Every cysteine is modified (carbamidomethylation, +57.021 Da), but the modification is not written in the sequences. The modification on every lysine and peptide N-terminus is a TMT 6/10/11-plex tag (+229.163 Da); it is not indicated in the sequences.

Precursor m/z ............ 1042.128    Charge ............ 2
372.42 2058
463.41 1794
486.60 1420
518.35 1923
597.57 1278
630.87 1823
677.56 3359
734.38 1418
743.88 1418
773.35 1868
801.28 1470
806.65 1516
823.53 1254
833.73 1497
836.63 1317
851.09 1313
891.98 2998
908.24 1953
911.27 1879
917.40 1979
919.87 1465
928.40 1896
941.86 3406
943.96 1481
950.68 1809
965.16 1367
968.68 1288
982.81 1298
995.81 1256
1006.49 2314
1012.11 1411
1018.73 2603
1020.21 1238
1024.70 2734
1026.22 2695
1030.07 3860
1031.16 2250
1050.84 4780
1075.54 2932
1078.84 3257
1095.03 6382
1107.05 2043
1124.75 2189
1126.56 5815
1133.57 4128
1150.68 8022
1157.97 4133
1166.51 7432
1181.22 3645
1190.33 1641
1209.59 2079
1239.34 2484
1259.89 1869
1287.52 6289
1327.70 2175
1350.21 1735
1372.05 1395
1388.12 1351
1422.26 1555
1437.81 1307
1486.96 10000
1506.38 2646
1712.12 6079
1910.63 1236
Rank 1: AAPQPLNLVSSVTLSK
Probability: 90%
Mods: only the fixed ones | Matched intensity: 19% | Cleavages seen: 5 of 15 | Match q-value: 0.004 | Protein match: Forkhead box protein P1 (FOXP1, Q9H334) | Residues: 378-393 | Species: Homo sapiens | Stretches of unproven order: A1-A2, P3-Q4, P5-V9, S10-V12, T13-L14, S15-K16
Assigned peaks: 372.42: b(2), 463.41: y(2), 597.57: b(4), 677.56: y(4), 950.68: y(7), 1133.57: b(9), 1259.89: y(10)-NH3, 1486.96: y(12), 1712.12: y(14)

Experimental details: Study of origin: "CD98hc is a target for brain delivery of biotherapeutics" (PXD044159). In terms of species, the sample is from Homo sapiens. The proteins underwent trypsin digestion. Measured on Orbitrap Fusion (CID). Fragment tolerance: 0.5 m/z.